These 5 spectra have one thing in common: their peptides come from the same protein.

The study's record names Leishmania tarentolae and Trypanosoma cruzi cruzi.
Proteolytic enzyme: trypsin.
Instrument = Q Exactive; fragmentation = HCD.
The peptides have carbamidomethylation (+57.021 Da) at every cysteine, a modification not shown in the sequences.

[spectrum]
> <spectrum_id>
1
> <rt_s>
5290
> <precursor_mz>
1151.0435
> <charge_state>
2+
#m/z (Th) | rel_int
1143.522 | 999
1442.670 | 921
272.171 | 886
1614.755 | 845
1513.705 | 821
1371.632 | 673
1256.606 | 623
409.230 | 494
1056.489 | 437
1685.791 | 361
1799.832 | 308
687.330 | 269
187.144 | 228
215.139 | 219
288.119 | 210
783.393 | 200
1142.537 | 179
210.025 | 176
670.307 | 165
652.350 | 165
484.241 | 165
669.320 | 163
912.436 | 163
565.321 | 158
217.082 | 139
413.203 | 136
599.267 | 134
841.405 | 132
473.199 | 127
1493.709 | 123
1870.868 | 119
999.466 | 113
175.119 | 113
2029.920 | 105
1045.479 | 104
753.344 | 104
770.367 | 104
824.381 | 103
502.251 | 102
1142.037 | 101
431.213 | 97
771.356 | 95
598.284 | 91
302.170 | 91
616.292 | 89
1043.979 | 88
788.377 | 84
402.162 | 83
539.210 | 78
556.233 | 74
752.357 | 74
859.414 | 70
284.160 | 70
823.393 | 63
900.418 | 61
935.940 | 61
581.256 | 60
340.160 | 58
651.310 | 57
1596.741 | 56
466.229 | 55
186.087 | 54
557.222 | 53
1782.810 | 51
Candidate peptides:
- TLSEANATAADISGSEMSGVHPR: 99%
Ion assignments: 175.119 y1 | 186.087 internal AN | 187.144 a2 | 215.139 b2 | 217.082 internal SE | 272.171 y2 | 284.160 b3-H2O | 288.119 internal SEA | 302.170 b3 | 402.162 internal SEAN | 409.230 y3 | 413.203 b4-H2O | 431.213 b4 | 484.241 b5-H2O | 502.251 b5 | 565.321 y5 | 598.284 b6-H2O | 599.267 b6-NH3 | 616.292 b6 | 652.350 y6 | 669.320 b7-H2O | 670.307 b7-NH3 | 687.330 b7 | 770.367 b8-H2O | 771.356 b8-NH3 | 783.393 y7 | 788.377 b8 | 841.405 b9-H2O | 859.414 b9 | 900.418 y18 2+ | 912.436 y8 | 935.940 y19 2+ | 999.466 y9 | 1043.979 y21 2+ | 1045.479 b11 | 1056.489 y10 | 1142.037 parent-H2O 2+ | 1142.537 parent-NH3 2+ | 1143.522 y11 | 1256.606 y12 | 1371.632 y13 | 1442.670 y14 | 1513.705 y15 | 1596.741 y16-H2O | 1614.755 y16 | 1685.791 y17 | 1782.810 y18-NH3 | 1799.832 y18 | 1870.868 y19 | 2029.920 b21

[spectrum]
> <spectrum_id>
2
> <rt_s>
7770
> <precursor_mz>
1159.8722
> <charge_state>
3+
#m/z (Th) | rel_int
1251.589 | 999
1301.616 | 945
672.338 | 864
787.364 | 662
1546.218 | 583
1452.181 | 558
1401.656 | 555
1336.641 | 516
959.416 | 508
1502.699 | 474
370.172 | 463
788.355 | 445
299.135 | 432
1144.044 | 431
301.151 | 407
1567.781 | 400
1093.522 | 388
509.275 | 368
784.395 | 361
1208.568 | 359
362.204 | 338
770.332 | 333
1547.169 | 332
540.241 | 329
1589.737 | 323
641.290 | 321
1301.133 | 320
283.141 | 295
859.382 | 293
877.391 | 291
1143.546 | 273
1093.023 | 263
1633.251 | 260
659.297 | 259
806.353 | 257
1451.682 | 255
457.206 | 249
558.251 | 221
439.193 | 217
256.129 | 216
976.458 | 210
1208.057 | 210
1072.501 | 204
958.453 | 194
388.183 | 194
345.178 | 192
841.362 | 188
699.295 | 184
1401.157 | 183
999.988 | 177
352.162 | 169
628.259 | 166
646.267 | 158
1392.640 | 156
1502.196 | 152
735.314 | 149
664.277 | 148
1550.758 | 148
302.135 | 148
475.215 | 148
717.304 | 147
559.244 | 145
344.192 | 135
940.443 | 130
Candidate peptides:
- AAASSSTTEAVSETGEGCTLPERILGDDYFQSK: 99%
Ion assignments: 283.141 b4-H2O | 301.151 b4 | 302.135 internal TEA | 344.192 y3-H2O | 345.178 y3-NH3 | 362.204 y3 | 370.172 b5-H2O | 388.183 b5 | 457.206 b6-H2O | 475.215 b6 | 509.275 y4 | 558.251 b7-H2O | 659.297 b8-H2O | 672.338 y5 | 770.332 y6-NH3 | 784.395 y13 2+ | 787.364 y6 | 788.355 b9-H2O | 806.353 b9 | 859.382 b10-H2O | 877.391 b10 | 958.453 b11-H2O | 959.416 y8 | 976.458 b11 | 999.988 y17 2+ | 1072.501 y9 | 1093.023 y19 2+ | 1093.522 y19 2+ M+1 | 1143.546 y20 2+ | 1144.044 y20 2+ M+1 | 1208.057 y21 2+ | 1208.568 y21 2+ M+1 | 1251.589 y22 2+ | 1301.133 y23 2+ | 1336.641 y24 2+ | 1392.640 y25-NH3 2+ | 1401.157 y25 2+ | 1401.656 y25 2+ M+1 | 1451.682 y26 2+ | 1452.181 y26 2+ M+1 | 1502.196 y27 2+ | 1502.699 y27 2+ M+1 | 1550.758 y13-NH3 | 1567.781 y13

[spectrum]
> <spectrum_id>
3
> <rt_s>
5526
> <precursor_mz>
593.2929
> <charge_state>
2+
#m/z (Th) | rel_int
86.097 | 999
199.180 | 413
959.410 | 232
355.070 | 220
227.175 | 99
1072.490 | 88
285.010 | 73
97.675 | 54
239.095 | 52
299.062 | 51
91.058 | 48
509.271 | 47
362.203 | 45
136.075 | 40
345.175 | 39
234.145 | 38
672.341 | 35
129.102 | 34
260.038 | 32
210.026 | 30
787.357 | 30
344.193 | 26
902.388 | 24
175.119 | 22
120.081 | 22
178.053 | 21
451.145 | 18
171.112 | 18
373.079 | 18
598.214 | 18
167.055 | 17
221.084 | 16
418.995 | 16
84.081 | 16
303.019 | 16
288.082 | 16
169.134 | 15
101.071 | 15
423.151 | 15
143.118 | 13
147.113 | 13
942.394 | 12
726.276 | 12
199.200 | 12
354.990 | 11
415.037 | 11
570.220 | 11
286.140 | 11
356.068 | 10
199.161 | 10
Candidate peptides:
- ILGDDYFQSK: 99%
Ion assignments: 84.081 K-NH3 immonium | 86.097 L/I immonium | 101.071 Q immonium | 120.081 F immonium | 129.102 y1-H2O | 136.075 Y immonium | 143.118 internal LG-CO | 147.113 y1 | 171.112 internal LG | 199.180 a2 | 227.175 b2 | 234.145 y2 | 286.140 internal LGD | 288.082 internal GDD | 344.193 y3-H2O | 345.175 y3-NH3 | 362.203 y3 | 451.145 internal GDDY | 509.271 y4 | 672.341 y5 | 787.357 y6 | 902.388 y7 | 959.410 y8 | 1072.490 y9

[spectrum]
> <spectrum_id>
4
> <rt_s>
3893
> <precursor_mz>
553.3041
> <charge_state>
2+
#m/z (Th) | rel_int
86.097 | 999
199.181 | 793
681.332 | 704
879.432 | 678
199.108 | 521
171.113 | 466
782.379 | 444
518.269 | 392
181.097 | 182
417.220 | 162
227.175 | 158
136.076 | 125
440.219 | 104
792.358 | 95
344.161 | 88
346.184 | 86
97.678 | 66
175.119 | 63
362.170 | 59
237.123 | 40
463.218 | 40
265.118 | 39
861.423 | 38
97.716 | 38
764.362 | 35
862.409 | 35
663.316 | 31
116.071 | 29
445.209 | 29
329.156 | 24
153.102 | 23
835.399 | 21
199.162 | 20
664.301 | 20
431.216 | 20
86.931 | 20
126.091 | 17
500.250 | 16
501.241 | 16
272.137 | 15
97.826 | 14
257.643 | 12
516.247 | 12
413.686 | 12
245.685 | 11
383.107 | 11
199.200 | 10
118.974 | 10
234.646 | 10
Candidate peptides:
- LLPTYTAGNR: 99%
Ion assignments: 86.097 L/I immonium | 136.076 Y immonium | 171.113 internal PT-CO | 175.119 y1 | 181.097 internal PT-H2O | 199.108 internal PT | 199.181 a2 | 227.175 b2 | 237.123 internal TY-CO | 265.118 internal TY | 272.137 y2-NH3 | 329.156 y3-NH3 | 344.161 internal PTY-H2O | 346.184 y3 | 362.170 internal PTY | 417.220 y4 | 431.216 y8-H2O 2+ | 440.219 y8 2+ | 463.218 internal PTYT | 501.241 y5-NH3 | 518.269 y5 | 663.316 y6-H2O | 664.301 y6-NH3 | 681.332 y6 | 764.362 y7-H2O | 782.379 y7 | 861.423 y8-H2O | 862.409 y8-NH3 | 879.432 y8

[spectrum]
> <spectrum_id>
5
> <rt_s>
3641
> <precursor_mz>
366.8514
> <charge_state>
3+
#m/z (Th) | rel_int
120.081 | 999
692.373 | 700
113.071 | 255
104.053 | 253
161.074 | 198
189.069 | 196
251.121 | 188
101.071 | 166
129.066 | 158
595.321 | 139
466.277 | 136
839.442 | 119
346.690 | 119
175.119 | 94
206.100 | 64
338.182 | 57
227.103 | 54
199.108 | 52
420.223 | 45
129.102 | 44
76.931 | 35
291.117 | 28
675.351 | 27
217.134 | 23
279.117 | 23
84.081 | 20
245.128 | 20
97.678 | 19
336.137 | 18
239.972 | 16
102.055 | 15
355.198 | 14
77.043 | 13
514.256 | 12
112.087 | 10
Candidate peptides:
- AGMFPEKYR: 99%
Ion assignments: 84.081 K-NH3 immonium | 101.071 a2 | 102.055 E immonium | 104.053 M immonium | 112.087 R-NH3 immonium | 120.081 F immonium | 129.066 b2 | 161.074 internal GM-CO | 175.119 y1 | 189.069 internal GM | 199.108 internal PE-CO | 217.134 internal FP-CO | 227.103 internal PE | 245.128 internal FP | 251.121 internal MF-CO | 279.117 internal MF | 336.137 internal GMF | 338.182 y2 | 346.690 y5 2+ | 355.198 internal PEK | 420.223 y6 2+ | 466.277 y3 | 514.256 y8 2+ | 595.321 y4 | 675.351 y5-NH3 | 692.373 y5 | 839.442 y6

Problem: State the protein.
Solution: Uncharacterized protein (LtaPh_0503500, A0A640K7X8, Leishmania tarentolae).

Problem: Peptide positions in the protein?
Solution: AGMFPEKYR (18-26), TLSEANATAADISGSEMSGVHPR (79-101), AAASSSTTEAVSETGEGCTLPERILGDDYFQSK (169-201), ILGDDYFQSK (192-201), LLPTYTAGNR (265-274).

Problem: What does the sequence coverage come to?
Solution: 75 of 375 residues (20%).